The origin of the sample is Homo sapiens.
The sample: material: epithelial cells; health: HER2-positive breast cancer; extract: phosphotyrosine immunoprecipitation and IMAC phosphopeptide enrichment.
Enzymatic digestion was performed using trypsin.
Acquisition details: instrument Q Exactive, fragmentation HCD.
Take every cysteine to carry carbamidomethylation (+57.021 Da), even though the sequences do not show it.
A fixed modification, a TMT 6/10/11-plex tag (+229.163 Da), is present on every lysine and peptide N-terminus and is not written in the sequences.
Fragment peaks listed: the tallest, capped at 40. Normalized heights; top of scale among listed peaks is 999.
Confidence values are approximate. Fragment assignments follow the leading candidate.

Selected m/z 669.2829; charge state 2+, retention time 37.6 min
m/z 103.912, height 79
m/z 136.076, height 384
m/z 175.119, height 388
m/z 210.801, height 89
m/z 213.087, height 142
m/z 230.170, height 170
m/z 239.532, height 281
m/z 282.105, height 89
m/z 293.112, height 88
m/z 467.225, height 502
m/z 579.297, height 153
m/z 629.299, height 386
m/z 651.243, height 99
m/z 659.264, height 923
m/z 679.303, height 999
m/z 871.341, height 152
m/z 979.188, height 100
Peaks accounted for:
m/z 175.119: y1
m/z 467.225: y3
m/z 679.303: y5
m/z 659.264: b3
m/z 871.341: b5
m/z 213.087: internal-DP
m/z 293.112: internal-YE
m/z 136.076: imm(Y)
m/z 230.170: whole tag
Best match: AY(ph)DPDYER
How sure: 0.90
Modifications: phosphorylation on Y2
Calculated monoisotopic mass: 1336.5540 Da
Bond coverage: 3 of 7
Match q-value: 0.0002
Protein: Tight junction protein 2 (TJP2, Q9UDY2)
Protein positions: 256-263
Species: Homo sapiens
Measured neutral mass: 1336.551 Da